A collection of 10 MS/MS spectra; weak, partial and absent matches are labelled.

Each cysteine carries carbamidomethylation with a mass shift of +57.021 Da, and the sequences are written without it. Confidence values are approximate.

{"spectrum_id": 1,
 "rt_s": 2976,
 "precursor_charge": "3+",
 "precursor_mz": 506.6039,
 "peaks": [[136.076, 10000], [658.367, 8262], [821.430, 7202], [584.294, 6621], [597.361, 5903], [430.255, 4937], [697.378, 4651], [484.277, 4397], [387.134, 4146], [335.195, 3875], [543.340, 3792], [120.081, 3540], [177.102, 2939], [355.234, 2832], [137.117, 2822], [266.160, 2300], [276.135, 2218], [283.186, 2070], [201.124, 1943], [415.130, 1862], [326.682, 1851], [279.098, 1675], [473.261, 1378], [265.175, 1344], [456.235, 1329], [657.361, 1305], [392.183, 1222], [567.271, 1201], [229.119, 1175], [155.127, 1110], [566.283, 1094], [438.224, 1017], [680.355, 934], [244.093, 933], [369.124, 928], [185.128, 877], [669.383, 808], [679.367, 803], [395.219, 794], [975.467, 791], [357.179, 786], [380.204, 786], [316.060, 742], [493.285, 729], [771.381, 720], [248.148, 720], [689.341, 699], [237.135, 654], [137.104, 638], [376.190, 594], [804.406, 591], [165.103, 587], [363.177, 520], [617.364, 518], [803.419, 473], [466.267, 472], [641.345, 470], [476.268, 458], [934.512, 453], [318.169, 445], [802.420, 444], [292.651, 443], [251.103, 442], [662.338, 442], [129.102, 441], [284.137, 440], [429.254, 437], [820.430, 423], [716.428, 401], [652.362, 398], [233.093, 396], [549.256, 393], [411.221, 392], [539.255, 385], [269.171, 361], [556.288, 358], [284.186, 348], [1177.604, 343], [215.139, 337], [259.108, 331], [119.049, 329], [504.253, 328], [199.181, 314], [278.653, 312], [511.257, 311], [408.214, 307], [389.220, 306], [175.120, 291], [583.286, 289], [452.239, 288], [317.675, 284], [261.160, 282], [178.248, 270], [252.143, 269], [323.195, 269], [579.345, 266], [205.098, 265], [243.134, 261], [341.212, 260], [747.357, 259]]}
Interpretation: GFK[+8.0142]DQIYDIFQK[+8.0142] (0.99)
Identified fragments:
120.081  immonium F
136.076  immonium Y
137.117  y1-H2O+
155.127  y1+
177.102  a2+
201.124  int. DI-CO
205.098  b2+
229.119  int. DI
244.093  int. DQ
251.103  int. YD-CO
252.143  int. K[+8.0142]D
261.160  int. IF
265.175  y2-H2O+
266.160  y2-NH3+
276.135  int. FQ
279.098  int. YD
283.186  y2+
284.137  b5-NH3++
284.186  int. FK[+8.0142]
292.651  b5++
323.195  b3-H2O+
357.179  int. DQI
376.190  int. DIF
380.204  int. K[+8.0142]DQ
389.220  int. IFQ
392.183  int. IYD
411.221  y6++
430.255  y3+
438.224  b4-H2O+
456.235  b4+
493.285  int. K[+8.0142]DQI
539.255  int. YDIF
543.340  y4+
566.283  b5-H2O+
567.271  b5-NH3+
584.294  b5+
641.345  y5-NH3+
657.361  y10++
658.367  y5+
669.383  a6+
679.367  b6-H2O+
680.355  b6-NH3+
697.378  b6+
803.419  y6-H2O+
804.406  y6-NH3+
821.430  y6+
934.512  y7+
975.467  b8+
1177.604  y9+

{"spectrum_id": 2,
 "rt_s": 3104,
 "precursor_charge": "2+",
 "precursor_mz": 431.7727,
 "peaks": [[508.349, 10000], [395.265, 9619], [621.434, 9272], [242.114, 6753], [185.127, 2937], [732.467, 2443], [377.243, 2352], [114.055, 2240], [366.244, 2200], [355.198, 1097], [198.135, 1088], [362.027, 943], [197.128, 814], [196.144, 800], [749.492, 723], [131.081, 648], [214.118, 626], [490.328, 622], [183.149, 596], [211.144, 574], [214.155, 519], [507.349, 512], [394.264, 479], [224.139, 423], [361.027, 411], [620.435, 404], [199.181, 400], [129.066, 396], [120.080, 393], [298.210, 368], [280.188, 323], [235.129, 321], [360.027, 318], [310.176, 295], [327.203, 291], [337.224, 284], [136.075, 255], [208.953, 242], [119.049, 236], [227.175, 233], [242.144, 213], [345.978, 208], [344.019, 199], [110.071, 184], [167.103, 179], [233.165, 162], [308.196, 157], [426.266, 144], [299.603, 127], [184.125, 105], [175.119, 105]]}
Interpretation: VPGTLLPR[+10.0083] (0.80); anything else (0.20)
Identified fragments:
185.127  y1+
197.128  b2+
327.203  a4+
355.198  b4+
395.265  y3+
508.349  y4+

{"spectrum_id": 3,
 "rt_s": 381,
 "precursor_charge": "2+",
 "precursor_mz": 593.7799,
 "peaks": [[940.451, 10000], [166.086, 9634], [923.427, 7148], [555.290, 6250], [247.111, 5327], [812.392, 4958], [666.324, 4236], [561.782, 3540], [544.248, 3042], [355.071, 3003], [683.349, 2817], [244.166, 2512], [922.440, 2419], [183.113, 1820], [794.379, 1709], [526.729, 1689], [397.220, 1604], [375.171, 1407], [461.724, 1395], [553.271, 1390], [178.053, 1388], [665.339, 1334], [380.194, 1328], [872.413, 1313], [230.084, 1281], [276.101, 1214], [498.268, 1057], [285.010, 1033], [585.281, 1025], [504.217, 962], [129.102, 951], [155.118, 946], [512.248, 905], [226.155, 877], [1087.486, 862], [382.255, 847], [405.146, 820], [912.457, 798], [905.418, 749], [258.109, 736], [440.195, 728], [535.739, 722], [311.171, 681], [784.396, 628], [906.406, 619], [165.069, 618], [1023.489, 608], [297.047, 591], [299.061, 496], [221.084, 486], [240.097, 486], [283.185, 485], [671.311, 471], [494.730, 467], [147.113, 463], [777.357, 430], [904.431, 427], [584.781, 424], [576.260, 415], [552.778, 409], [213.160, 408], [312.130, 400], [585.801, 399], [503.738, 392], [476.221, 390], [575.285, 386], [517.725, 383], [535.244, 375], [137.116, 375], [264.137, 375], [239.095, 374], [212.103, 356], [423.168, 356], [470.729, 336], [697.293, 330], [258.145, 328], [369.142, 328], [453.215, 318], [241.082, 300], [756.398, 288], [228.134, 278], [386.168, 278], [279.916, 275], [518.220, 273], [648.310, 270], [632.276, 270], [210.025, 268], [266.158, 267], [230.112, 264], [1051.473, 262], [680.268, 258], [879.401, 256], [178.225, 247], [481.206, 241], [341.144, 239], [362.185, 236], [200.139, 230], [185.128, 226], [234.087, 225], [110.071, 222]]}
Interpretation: VM[+15.9949]QEQGTH[+15.9949]PK (0.75); anything else (0.25)
Identified fragments:
110.071  immonium H
129.102  y1-H2O+
147.113  y1+
183.113  b2-CH4SO+
226.155  y2-H2O+
230.112  int. QE-CO
240.097  int. QE-H2O
244.166  y2+
247.111  b2+
258.109  int. QE
276.101  int. M[+15.9949]Q
311.171  b3-CH4SO+
312.130  int. GTH[+15.9949]
375.171  b3+
380.194  y3-NH3+
386.168  int. QEQ
397.220  y3+
405.146  int. M[+15.9949]QE
461.724  y8-H2O++
470.729  y8++
476.221  a4+
498.268  y4+
504.217  b4+
512.248  y9-CH4SO++
535.244  y9-H2O++
535.739  y9-NH3++
544.248  y9++
555.290  y5+
561.782  precursor-CH4SO++
584.781  precursor-H2O++
632.276  b5+
665.339  y6-H2O+
666.324  y6-NH3+
683.349  y6+
794.379  y7-H2O+
812.392  y7+
879.401  b8-CH4SO+
922.440  y8-H2O+
923.427  y8-NH3+
940.451  y8+
1023.489  y9-CH4SO+
1087.486  y9+

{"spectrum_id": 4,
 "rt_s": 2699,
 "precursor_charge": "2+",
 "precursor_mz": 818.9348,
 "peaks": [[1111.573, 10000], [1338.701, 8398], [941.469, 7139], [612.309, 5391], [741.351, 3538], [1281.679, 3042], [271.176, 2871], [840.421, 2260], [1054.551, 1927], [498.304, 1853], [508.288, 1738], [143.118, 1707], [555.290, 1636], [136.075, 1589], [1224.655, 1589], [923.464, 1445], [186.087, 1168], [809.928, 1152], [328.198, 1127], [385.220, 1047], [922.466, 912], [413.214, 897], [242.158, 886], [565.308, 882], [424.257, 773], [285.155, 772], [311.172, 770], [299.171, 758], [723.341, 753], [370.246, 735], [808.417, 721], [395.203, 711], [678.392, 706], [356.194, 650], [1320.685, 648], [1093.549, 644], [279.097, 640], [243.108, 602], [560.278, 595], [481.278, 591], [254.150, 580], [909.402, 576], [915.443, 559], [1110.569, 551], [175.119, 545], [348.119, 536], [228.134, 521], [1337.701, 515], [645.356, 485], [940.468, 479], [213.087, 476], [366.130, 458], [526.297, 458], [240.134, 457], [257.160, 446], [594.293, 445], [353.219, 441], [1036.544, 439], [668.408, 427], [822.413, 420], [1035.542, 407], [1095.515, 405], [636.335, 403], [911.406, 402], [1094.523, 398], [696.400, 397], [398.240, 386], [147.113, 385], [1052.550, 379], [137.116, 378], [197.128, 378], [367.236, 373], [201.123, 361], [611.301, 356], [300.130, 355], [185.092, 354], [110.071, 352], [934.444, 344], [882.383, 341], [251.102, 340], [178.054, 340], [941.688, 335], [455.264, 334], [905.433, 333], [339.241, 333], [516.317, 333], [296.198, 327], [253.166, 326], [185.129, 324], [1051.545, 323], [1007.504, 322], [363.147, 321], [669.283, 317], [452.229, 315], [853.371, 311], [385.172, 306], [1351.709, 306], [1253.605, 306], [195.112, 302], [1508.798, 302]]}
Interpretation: GAGIGGLGITVEGPSESK[+8.0142] (0.99)
Identified fragments:
137.116  y1-H2O+
185.092  int. PS
186.087  b3+
201.123  int. TV
228.134  int. GIG
242.158  y2+
271.176  a4+
285.155  int. GIGG
299.171  b4+
328.198  a5+
356.194  b5+
385.220  a6+
395.203  b6-H2O+
413.214  b6+
498.304  a7+
508.288  b7-H2O+
526.297  b7+
555.290  y5+
565.308  b8-H2O+
594.293  y6-H2O+
612.309  y6+
668.408  a9+
678.392  b9-H2O+
696.400  b9+
723.341  y7-H2O+
741.351  y7+
809.928  precursor-H2O++
822.413  y8-H2O+
840.421  y8+
923.464  y9-H2O+
941.469  y9+
1036.544  y10-H2O+
1054.551  y10+
1111.573  y11+
1224.655  y12+
1281.679  y13+
1320.685  y14-H2O+
1338.701  y14+
1508.798  y16+

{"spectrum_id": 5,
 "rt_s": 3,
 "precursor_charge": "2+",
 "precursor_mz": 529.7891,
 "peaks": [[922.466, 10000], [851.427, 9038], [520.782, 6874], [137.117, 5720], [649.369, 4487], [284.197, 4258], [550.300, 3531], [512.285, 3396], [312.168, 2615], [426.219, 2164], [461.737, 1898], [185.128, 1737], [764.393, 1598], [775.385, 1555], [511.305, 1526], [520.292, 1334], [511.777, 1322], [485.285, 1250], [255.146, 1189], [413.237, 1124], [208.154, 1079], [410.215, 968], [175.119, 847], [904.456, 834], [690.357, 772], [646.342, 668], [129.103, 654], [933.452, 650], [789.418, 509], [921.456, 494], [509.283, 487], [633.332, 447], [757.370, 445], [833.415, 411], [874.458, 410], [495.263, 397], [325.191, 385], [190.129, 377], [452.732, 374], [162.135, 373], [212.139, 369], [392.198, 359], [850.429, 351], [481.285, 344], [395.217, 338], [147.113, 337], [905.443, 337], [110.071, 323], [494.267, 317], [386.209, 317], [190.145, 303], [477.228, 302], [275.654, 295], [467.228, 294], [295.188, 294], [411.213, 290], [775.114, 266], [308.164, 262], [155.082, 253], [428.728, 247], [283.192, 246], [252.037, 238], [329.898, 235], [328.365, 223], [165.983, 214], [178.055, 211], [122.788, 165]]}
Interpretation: K[+8.0142]ASDVHEVR[+10.0083] (0.99)
Identified fragments:
110.071  immonium H
185.128  y1+
190.145  b2-H2O+
208.154  b2+
255.146  b5++
275.654  y4++
284.197  y2+
295.188  b3+
325.191  y5++
410.215  b4+
413.237  y3+
426.219  y7++
428.728  b8-H2O++
452.732  y8-H2O++
461.737  y8++
481.285  a5+
509.283  b5+
520.782  precursor-H2O++
550.300  y4+
646.342  b6+
649.369  y5+
757.370  b7-H2O+
764.393  y6+
775.385  b7+
833.415  y7-H2O+
851.427  y7+
874.458  b8+
904.456  y8-H2O+
905.443  y8-NH3+
922.466  y8+

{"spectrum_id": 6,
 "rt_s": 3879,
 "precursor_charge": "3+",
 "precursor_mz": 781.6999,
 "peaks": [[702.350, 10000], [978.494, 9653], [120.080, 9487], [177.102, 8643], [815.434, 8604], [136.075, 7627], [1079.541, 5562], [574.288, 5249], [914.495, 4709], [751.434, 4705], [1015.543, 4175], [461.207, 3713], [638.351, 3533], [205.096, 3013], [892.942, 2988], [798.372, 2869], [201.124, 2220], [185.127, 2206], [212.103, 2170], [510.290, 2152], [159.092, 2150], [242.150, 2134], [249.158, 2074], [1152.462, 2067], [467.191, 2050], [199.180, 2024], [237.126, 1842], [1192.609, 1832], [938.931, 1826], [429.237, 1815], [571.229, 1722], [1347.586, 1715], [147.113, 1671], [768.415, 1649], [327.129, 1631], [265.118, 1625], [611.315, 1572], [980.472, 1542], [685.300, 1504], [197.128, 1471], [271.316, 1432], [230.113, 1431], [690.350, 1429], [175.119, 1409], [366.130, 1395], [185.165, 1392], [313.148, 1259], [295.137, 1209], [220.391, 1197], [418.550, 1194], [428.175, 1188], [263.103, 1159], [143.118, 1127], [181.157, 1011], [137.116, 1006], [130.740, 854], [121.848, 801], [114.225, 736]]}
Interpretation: GFFDPNTEENLTYLQLM[+15.9949]ER[+10.0083] (0.99)
Identified fragments:
120.080  immonium F
136.075  immonium Y
177.102  a2+
185.127  y1+
205.096  b2+
212.103  int. PN
242.150  int. LQ
263.103  int. FD
265.118  int. TY
295.137  int. PNT-H2O
313.148  int. PNT
327.129  int. DPN
428.175  int. DPNT
461.207  y3+
467.191  b4+
510.290  y4-CH4SO+
574.288  y4+
638.351  y5-CH4SO+
702.350  y5+
751.434  y6-CH4SO+
815.434  y6+
914.495  y7-CH4SO+
978.494  y7+
1015.543  y8-CH4SO+
1079.541  y8+
1192.609  y9+
1347.586  b12-H2O+

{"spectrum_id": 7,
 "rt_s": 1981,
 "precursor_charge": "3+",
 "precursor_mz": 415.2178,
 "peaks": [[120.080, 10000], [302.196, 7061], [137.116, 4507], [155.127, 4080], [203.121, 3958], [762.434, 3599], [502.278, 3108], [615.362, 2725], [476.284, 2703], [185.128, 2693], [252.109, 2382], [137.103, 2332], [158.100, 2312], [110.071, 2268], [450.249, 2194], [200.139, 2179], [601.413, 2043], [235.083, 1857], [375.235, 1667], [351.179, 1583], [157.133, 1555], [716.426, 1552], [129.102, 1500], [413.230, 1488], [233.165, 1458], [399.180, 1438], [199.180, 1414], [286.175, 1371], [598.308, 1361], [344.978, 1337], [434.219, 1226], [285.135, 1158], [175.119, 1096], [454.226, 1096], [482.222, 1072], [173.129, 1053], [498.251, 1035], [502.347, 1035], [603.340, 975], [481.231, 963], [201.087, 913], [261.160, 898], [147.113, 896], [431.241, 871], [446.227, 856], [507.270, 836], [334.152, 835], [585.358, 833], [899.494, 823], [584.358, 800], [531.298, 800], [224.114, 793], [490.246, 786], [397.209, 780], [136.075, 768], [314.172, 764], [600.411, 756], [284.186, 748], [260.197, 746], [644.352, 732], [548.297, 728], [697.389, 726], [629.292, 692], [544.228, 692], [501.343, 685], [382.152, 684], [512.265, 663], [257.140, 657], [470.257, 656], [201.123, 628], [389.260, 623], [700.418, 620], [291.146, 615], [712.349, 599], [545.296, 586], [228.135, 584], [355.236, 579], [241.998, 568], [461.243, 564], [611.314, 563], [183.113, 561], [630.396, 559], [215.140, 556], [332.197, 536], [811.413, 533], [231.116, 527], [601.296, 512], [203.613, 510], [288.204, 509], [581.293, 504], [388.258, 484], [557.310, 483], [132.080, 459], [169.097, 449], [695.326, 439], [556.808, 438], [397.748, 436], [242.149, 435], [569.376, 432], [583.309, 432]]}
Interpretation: MVNHFIAEFK[+8.0142] (0.99)
Identified fragments:
110.071  immonium H
120.080  immonium F
137.116  y1-H2O+
155.127  y1+
203.121  a2+
231.116  b2+
284.186  y2-H2O+
302.196  y2+
314.172  int. IAE
332.197  int. FIA
351.179  int. VNH
399.180  int. NHF
413.230  y3-H2O+
431.241  y3+
450.249  y7++
454.226  a4+
461.243  int. FIAE
482.222  b4+
498.251  int. VNHF
502.278  y4+
507.270  y8++
512.265  int. NHFI
548.297  y9-NH3++
556.808  y9++
557.310  y9++ isotope
601.296  a5+
615.362  y5+
629.292  b5+
762.434  y6+
899.494  y7+

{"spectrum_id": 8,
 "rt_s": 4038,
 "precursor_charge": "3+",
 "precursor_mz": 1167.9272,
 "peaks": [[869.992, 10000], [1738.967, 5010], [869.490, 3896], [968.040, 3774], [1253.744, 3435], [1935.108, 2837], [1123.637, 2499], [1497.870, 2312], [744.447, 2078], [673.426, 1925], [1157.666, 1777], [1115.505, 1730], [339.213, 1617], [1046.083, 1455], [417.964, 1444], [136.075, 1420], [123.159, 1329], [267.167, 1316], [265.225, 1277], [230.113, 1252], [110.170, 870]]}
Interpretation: EEGPYEVEVTYDGVPVPGSPFPLEAVAPTK[+8.0142]PSK[+8.0142] (0.90)
Identified fragments:
136.075  immonium Y
339.213  y3+
673.426  y6+
744.447  y7+
869.992  y17++
968.040  y19++
1046.083  y21++
1115.505  b10-H2O+
1253.744  y12+
1497.870  y14+
1738.967  y17+
1935.108  y19+

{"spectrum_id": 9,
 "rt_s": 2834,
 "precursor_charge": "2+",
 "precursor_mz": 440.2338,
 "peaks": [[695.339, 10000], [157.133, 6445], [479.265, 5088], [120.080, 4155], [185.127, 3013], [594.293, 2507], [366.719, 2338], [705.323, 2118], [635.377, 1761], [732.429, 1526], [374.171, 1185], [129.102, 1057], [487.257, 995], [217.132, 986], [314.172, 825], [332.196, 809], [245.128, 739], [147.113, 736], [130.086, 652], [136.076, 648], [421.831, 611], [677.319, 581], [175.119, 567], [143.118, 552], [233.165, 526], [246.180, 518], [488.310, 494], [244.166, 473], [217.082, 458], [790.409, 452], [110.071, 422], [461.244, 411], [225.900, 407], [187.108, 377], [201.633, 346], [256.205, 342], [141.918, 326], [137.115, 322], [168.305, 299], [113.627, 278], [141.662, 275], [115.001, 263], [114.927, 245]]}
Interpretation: ALTDFFR[+10.0083] (0.99)
Identified fragments:
120.080  immonium F
157.133  a2+
185.127  b2+
217.082  int. TD
332.196  y2+
479.265  y3+
594.293  y4+
695.339  b6+
790.409  y6-H2O+

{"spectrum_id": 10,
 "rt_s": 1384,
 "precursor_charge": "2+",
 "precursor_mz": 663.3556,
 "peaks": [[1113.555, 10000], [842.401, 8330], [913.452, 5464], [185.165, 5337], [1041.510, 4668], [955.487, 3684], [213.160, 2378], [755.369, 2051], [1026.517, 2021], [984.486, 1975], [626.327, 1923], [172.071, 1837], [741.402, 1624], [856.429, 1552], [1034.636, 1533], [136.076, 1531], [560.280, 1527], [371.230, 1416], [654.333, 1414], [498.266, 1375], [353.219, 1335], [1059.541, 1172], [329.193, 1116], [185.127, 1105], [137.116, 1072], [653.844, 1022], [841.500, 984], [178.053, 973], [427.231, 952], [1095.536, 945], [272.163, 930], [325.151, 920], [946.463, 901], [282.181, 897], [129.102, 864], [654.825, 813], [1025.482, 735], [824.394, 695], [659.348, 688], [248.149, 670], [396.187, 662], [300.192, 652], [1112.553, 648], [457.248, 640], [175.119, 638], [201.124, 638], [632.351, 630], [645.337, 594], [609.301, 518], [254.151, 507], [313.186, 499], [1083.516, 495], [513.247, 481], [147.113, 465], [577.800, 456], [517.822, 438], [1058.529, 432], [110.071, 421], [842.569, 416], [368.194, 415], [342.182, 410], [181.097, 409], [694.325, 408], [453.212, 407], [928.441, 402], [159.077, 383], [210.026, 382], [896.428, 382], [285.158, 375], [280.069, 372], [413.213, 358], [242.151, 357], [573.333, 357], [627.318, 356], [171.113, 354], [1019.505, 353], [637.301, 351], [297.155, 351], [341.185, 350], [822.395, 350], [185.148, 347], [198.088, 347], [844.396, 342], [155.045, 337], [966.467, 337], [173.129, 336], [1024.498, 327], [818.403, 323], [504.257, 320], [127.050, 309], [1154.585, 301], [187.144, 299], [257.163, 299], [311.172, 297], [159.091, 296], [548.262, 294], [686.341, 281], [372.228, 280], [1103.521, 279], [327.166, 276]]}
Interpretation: VISALSEQANQR[+10.0083] (0.99)
Identified fragments:
159.077  int. SA
173.129  int. IS-CO
185.127  y1+
185.165  a2+
201.124  int. IS
213.160  b2+
254.151  int. ISA-H2O
272.163  int. ISA
282.181  b3-H2O+
300.192  b3+
313.186  y2+
353.219  b4-H2O+
371.230  b4+
427.231  y3+
498.266  y4+
609.301  y5-NH3+
626.327  y5+
755.369  y6+
824.394  y7-H2O+
842.401  y7+
955.487  y8+
1026.517  y9+
1095.536  y10-H2O+
1113.555  y10+

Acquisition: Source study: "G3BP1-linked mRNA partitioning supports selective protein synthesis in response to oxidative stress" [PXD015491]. The sample derives from Homo sapiens. The proteins were cleaved with trypsin. Precursors were fragmented using HCD; instrument: Orbitrap Fusion Lumos.